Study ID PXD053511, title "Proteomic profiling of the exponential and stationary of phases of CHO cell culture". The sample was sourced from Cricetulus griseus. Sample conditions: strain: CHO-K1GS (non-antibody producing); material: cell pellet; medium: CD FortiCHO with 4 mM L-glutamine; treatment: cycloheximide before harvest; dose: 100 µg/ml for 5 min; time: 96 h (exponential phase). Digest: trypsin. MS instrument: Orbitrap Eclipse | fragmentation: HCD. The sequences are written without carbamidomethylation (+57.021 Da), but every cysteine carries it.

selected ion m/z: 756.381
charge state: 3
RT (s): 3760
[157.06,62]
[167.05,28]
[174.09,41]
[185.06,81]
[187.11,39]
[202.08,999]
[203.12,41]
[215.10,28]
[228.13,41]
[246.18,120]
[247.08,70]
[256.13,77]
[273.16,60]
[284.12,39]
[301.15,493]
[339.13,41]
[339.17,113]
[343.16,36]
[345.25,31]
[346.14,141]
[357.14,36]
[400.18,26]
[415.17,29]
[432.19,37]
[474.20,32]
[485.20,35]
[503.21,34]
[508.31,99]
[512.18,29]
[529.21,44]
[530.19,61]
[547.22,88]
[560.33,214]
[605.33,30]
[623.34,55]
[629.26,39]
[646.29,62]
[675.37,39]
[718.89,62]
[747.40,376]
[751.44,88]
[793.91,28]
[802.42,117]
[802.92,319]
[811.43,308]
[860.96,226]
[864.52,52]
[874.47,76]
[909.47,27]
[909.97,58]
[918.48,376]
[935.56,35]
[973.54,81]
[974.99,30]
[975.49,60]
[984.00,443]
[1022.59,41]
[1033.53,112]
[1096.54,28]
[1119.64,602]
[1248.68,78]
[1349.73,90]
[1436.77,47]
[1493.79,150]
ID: SNVMDVQGSTEPSAIKDYVVK [99%]
Calculated monoisotopic mass: 2266.1151 Da
Matched intensity: 92%
Measured neutral mass: 2266.121 Da
Residues whose order the peaks leave open: S1-N2, V20-K21
Fragment assignments: 202.08 (b2+), 1119.64 (y10+), 301.15 (b3+), 984.00 (y18++), 747.40 (y14++), 918.48 (y17++), 802.92 (y15-NH3++), 811.43 (y15++), 860.96 (y16++), 560.33 (y10++), 1493.79 (y14+), 346.14 (int VMD), 246.18 (y2+), 802.42 (y15-H2O++), 1033.53 (y19++), 508.31 (y4+), 1349.73 (y12+), 547.22 (b5+), 751.44 (y6+), 185.06 (b2-NH3+), 1248.68 (y11+), 256.13 (int PSA), 247.08 (int MD), 718.89 (y13++), 646.29 (b6+), 530.19 (b5-NH3+), 975.49 (y18-NH3++), 273.16 (a3+), 909.97 (y17-NH3++), 623.34 (y5+), 864.52 (y7+), 1436.77 (y13+), 529.21 (b5-H2O+), 228.13 (int VQ), 1022.59 (y9+), 174.09 (a2+), 284.12 (b3-NH3+), 675.37 (y12++), 629.26 (b6-NH3+), 187.11 (int DV-CO), 432.19 (b4+), 343.16 (int DVQ), 935.56 (y8+), 474.20 (int MDVQ), 345.25 (y3+), 605.33 (y5-H2O+), 974.99 (y18-H2O++), 415.17 (b4-NH3+), 215.10 (int DV), 909.47 (y17-H2O++), 400.18 (int DVQG)